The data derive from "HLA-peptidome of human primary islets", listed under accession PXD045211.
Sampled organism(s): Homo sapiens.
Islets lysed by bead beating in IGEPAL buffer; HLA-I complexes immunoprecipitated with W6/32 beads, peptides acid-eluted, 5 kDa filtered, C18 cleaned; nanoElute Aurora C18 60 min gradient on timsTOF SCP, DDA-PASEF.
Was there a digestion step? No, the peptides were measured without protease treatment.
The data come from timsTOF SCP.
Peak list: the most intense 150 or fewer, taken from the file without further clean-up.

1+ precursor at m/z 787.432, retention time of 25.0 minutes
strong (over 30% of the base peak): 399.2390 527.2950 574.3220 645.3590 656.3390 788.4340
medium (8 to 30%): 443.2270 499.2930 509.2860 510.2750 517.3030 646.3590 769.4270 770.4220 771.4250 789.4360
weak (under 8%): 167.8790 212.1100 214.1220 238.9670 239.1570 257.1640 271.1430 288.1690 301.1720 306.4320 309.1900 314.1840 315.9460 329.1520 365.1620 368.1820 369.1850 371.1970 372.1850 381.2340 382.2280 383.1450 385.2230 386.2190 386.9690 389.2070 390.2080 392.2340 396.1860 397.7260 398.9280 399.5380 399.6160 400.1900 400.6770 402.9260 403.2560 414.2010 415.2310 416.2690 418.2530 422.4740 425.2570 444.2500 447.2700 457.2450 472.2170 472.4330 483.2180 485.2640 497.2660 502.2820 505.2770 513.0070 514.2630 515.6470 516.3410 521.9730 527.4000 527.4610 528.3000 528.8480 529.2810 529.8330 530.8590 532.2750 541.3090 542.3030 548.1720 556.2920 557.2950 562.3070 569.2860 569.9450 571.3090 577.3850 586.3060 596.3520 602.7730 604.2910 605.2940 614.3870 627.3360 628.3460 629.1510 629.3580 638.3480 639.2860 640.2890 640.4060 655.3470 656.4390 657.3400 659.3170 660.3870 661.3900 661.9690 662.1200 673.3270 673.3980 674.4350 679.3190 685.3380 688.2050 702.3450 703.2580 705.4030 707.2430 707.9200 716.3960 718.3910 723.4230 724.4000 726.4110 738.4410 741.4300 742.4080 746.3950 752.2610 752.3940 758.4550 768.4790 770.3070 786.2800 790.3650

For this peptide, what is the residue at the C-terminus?
L/I, leucine or isoleucine.

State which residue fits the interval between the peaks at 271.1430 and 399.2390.
Subtraction gives 128.0960, which matches the residue mass of lysine (K) (128.0950).

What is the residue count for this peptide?
8 residues in total.

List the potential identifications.
#1 AAAGKQEL	99%

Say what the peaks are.
389.2070 y3; 517.3030 y4; 574.3220 y5; 645.3590 y6; 716.3960 y7; 214.1220 b3; 271.1430 b4; 399.2390 b5; 527.2950 b6; 656.3390 b7; 371.1970 y3-H2O; 499.2930 y4-H2O; 628.3460 y6-NH3; 381.2340 b5-H2O; 509.2860 b6-H2O; 510.2750 b6-NH3; 769.4270 prec-H2O; 770.4220 prec-NH3; 257.1640 KQ internal; 314.1840 GKQ internal; 385.2230 AGKQ internal; 443.2270 GKQE internal; 390.2080 y3 iso1; 528.3000 b6 iso1; 629.3580 y6-NH3 iso1; 646.3590 y6 iso1; 657.3400 b7 iso1; 771.4250 prec-NH3 iso1

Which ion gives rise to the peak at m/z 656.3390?
m/z 656.3390 is labelled b7, which refers to the first 7 residues (AAAGKQE), charge 1+.

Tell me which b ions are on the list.
b3, b4, b5, b6 and b7.